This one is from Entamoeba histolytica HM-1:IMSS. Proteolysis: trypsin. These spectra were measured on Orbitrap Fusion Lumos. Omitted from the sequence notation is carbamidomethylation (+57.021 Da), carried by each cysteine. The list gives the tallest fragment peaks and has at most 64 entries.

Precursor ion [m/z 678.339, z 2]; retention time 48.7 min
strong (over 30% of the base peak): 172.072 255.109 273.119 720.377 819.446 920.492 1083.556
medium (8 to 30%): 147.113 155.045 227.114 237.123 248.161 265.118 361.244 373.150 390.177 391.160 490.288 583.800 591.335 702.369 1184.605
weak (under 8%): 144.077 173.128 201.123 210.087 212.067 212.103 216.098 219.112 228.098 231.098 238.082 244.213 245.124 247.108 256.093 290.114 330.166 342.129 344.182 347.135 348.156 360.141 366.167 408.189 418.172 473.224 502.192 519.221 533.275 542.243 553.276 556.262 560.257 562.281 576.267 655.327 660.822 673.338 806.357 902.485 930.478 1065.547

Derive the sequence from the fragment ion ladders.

Precursor m/z 678.339, charge 2+, neutral mass 1354.663 Da.

y series | from C-terminus | start H2O + H+ (19.018):
y1 147.113: +128.095 = K
y2 248.161: +101.048 = T
y3 361.244: +113.083 = L/I
y4 490.288: +129.044 = E
y5 591.335: +101.047 = T
y6 720.377: +129.042 = E
y7 819.446: +99.069 = V
y8 920.492: +101.046 = T
y9 1083.556: +163.064 = Y
y10 1184.605: +101.049 = T
Step from the final y ion to the whole peptide (MH+): 171.07 = perhaps G + N (order unknown)

Reading the b ions from the N-terminus, with a proton (1.007) as the start:
b2 172.072: +171.065 = perhaps G + N (order unknown)
b3 273.119: +101.047 = T

Sequence with mass gaps: [171.065]TYTVETELTK. L is written for L/I.

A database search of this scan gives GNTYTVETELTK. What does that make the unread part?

GN weighs 171.064, for the gap of 171.065.
Calculated mass 1354.662 Da; observed 1354.663 Da.

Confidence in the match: 0.99
Peak identities:
mz,ion
147.11,y1 +K
248.16,y2 +T
361.24,y3 +L
490.29,y4 +E
591.34,y5 +T
720.38,y6 +E
819.45,y7 +V
920.49,y8 +T
1083.56,y9 +Y
1184.61,y10 +T
172.07,b2 +GN
273.12,b3 +T
702.37,y6-H2O
902.49,y8-H2O
1065.55,y9-H2O
533.28,y9-H2O++
583.80,y10-H2O++
155.05,b2-NH3
255.11,b3-H2O
256.09,b3-NH3
418.17,b4-H2O
519.22,b5-H2O
144.08,a2
245.12,a3
173.13,int. TV-CO
201.12,int. TV
216.10,int. NT
231.10,int. ET
237.12,int. TY-CO
247.11,int. TY-H2O
265.12,int. TY
330.17,int. TVE
342.13,int. ETE-H2O
344.18,int. TEL
348.16,int. TYT-H2O
360.14,int. ETE
366.17,int. TYT
473.22,int. ETEL